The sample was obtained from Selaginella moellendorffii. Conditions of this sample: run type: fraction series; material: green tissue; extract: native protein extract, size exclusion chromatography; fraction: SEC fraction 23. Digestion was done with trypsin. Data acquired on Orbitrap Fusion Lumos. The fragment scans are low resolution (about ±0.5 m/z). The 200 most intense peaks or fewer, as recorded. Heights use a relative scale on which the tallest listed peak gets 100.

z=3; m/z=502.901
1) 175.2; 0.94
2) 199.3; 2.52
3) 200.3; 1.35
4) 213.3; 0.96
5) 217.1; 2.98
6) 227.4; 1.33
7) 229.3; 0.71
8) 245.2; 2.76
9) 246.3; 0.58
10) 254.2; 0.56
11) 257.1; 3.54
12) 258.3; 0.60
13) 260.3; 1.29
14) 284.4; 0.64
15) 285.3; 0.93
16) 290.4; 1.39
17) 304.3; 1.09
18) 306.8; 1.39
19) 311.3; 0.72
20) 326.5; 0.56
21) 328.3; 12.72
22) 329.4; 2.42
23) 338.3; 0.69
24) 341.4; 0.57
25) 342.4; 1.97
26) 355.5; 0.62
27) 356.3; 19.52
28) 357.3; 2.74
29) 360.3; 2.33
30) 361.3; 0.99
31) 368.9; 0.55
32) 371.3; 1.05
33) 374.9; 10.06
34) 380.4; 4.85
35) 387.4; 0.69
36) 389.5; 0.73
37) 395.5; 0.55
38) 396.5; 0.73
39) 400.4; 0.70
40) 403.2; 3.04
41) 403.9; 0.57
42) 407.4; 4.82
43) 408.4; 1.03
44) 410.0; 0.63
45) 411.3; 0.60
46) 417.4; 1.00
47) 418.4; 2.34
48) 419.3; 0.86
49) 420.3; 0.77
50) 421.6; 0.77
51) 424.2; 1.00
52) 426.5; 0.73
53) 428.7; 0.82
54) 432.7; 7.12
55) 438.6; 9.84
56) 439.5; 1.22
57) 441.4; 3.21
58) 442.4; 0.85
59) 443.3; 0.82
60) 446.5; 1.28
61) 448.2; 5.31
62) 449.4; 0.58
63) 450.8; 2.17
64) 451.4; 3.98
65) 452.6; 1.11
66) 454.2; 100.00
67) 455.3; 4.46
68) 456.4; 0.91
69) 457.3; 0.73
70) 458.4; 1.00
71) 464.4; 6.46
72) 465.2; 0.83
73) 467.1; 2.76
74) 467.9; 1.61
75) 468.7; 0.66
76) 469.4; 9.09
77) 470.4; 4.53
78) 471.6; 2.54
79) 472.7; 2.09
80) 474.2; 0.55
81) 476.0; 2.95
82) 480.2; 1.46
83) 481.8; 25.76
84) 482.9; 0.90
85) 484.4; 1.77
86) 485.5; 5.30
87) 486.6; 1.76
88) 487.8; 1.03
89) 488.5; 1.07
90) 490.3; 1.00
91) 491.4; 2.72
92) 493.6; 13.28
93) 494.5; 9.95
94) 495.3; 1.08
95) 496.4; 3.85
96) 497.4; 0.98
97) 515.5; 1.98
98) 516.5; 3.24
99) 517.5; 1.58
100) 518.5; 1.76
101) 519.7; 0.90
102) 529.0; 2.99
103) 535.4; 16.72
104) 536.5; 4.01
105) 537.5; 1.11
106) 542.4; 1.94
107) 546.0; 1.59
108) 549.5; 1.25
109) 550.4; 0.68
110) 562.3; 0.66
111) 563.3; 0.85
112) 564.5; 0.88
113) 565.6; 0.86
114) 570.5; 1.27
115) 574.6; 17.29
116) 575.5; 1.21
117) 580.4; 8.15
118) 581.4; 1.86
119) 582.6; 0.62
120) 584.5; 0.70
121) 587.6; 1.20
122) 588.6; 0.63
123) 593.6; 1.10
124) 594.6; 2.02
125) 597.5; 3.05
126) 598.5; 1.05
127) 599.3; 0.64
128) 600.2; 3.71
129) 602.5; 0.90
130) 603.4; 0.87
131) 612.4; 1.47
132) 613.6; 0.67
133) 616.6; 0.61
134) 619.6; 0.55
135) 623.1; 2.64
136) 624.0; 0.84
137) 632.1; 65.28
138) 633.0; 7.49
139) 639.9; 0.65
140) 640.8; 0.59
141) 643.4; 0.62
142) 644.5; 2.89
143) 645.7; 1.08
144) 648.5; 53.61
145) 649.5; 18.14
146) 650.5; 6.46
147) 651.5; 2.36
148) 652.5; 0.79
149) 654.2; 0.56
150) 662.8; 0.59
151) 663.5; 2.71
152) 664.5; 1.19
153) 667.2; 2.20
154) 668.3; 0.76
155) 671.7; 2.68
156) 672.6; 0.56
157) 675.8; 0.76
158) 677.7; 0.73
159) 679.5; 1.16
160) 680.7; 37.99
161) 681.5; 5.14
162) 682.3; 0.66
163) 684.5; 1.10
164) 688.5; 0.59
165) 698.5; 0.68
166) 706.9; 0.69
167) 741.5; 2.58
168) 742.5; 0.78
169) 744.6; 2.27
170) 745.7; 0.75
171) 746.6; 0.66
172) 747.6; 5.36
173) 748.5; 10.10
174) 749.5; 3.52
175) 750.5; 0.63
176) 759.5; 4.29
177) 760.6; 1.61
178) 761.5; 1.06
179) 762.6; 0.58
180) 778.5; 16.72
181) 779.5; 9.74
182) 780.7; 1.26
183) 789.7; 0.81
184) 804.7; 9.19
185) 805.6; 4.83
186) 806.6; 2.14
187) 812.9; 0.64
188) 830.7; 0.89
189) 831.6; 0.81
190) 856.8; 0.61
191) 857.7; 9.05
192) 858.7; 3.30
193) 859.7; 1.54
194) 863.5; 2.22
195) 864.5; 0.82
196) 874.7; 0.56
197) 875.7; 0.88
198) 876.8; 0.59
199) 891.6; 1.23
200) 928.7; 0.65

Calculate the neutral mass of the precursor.
1505.681 Da = 3 × (m/z − 1.00728).

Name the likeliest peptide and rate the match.
1. FPDGVKDPAEM(ox)ER [confident, 99%]

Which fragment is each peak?
y4 (580.4); y6 (748.5); y6^2 (374.9); y10^2 (574.6); y11^2 (632.1); y12^2 (680.7); y12^3 (454.2); b2 (245.2); y4 iso1 (581.4); y6 iso1 (749.5)